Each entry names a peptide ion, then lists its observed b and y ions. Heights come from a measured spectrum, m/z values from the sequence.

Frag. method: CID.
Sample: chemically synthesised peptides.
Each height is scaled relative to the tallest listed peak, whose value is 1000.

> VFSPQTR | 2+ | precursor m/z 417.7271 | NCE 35
[
	175.119  10 [y1]
	247.144  418 [b2]
	251.143  15 [y4++]
	276.167  15 [y2]
	294.659  75 [y5++]
	334.176  153 [b3]
	368.193  18 [y6++]
	404.225  11 [y3]
	431.229  1 [b4]
	501.278  216 [y4]
	559.287  3 [b5]
	588.310  1000 [y5]
	660.335  3 [b6]
	735.378  40 [y6]
]

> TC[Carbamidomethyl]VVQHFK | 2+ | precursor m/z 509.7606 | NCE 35
[
	147.113  36 [y1]
	262.086  386 [b2]
	294.181  138 [y2]
	329.687  46 [y5++]
	361.154  283 [b3]
	363.174  31 [b6++]
	379.221  58 [y6++]
	431.240  325 [y3]
	459.237  325 [y7++]
	460.222  145 [b4]
	559.299  237 [y4]
	588.281  51 [b5]
	658.367  645 [y5]
	725.340  217 [b6]
	757.436  1000 [y6]
	872.408  278 [b7]
]

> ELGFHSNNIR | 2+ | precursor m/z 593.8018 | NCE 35
[
	175.119  39 [y1]
	243.134  24 [b2]
	288.203  47 [y2]
	300.155  44 [b3]
	336.161  2 [b6++]
	370.694  487 [y6++]
	402.246  78 [y3]
	444.228  149 [y7++]
	447.224  42 [b4]
	450.204  1 [b8++]
	472.738  1000 [y8++]
	506.746  4 [b9++]
	516.289  189 [y4]
	529.281  615 [y9++]
	603.321  944 [y5]
	671.315  61 [b6]
	740.380  925 [y6]
	785.358  8 [b7]
	887.448  48 [y7]
	899.401  28 [b8]
	944.470  189 [y8]
	1012.485  94 [b9]
	1057.554  1 [y9]
]

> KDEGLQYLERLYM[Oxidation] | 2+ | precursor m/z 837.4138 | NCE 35
[
	244.129  25 [b2]
	329.117  90 [y2]
	336.172  5 [b6++]
	373.172  50 [b3]
	430.193  13 [b4]
	442.201  26 [y3]
	474.245  7 [b8++]
	502.250  28 [y7++]
	543.277  104 [b5]
	566.279  5 [y8++]
	598.302  221 [y4]
	616.817  90 [b10++]
	651.332  33 [y10++]
	671.336  126 [b6]
	673.359  229 [b11++]
	715.853  15 [y11++]
	727.344  211 [y5]
	754.891  1000 [b12++]
	773.366  566 [y12++]
	840.428  16 [y6]
	947.483  131 [b8]
	1003.492  452 [y7]
	1076.526  156 [b9]
	1131.550  307 [y8]
	1232.627  89 [b10]
	1244.634  68 [y9]
	1301.656  218 [y10]
	1345.711  181 [b11]
	1430.698  167 [y11]
	1508.774  63 [b12]
	1545.725  161 [y12]
]

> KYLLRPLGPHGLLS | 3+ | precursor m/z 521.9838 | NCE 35
[
	203.128  5 [b3++]
	219.134  105 [y2]
	292.166  19 [b2]
	312.179  2 [y6++]
	332.218  7 [y3]
	337.721  21 [b5++]
	340.690  2 [y7++]
	386.247  4 [b6++]
	389.239  24 [y4]
	397.232  10 [y8++]
	442.789  9 [b7++]
	471.300  33 [b8++]
	518.334  1 [b4]
	526.298  6 [y5]
	580.351  88 [y11++]
	588.356  174 [b10++]
	616.867  244 [b11++]
	623.351  16 [y6]
	636.893  193 [y12++]
	673.409  1000 [b12++]
	680.373  17 [y7]
	718.425  849 [y13++]
	729.951  538 [b13++]
	771.488  8 [b6]
	793.457  4 [y8]
	884.572  9 [b7]
	890.509  25 [y9]
	941.593  7 [b8]
	1038.646  1 [b9]
	1046.611  3 [y10]
	1159.695  2 [y11]
	1175.705  1 [b10]
]